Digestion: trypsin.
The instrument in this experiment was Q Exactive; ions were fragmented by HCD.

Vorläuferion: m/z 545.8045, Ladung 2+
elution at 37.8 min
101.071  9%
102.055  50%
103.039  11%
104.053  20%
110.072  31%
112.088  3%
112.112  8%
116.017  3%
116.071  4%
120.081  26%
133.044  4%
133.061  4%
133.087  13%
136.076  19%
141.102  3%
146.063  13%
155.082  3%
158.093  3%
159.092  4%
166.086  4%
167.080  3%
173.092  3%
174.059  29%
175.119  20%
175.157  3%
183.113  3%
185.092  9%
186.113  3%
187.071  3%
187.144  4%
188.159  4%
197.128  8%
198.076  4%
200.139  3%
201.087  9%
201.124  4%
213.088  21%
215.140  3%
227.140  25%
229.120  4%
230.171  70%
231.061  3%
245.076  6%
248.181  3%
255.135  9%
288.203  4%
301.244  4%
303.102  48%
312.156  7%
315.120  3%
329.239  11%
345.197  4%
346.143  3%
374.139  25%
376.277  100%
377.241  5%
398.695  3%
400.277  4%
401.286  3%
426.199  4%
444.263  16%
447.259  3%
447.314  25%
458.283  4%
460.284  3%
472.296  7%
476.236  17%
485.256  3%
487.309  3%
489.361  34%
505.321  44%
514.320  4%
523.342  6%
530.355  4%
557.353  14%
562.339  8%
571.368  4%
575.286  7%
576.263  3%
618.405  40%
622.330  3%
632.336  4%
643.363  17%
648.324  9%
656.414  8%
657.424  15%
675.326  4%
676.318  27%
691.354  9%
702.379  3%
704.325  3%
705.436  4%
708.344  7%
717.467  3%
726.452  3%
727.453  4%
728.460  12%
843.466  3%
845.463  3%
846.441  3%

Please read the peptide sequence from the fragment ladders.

Precursor neutral mass is 1089.594 Da (m/z 545.8045, charge state 2+).

y fragments, read from the C-terminus, starting with one water and one proton (19.018):
y1 376.277: +357.259 = K(+229.16)
y2 505.321: +129.044 = E
y3 618.405: +113.084 = L/I
y4 717.467: +99.062 = V
From the last y ion to the whole peptide (MH+): 373.13 = a gap of unknown composition

b-ion ladder, read starting at the N-terminus, from a single proton (1.007):
b1 174.059: +173.052 = M with the terminal +42.01
b2 303.102: +129.043 = E
b3 374.139: +71.037 = A

Match = [Acetyl]-MEAVIEK[TMT6plex], mass (calc.) = 1089.594 Da. The mass differences alone cannot distinguish L from I.

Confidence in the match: 0.99
Assigned peaks: 102.055 is immonium E, 104.053 is immonium M, 146.063 is a1, 174.059 is b1, 230.171 is tag ion, 303.102 is b2, 346.143 is a3, 374.139 is b3, 376.277 is y1, 487.309 is y2-H2O, 505.321 is y2, 618.405 is y3, 717.467 is y4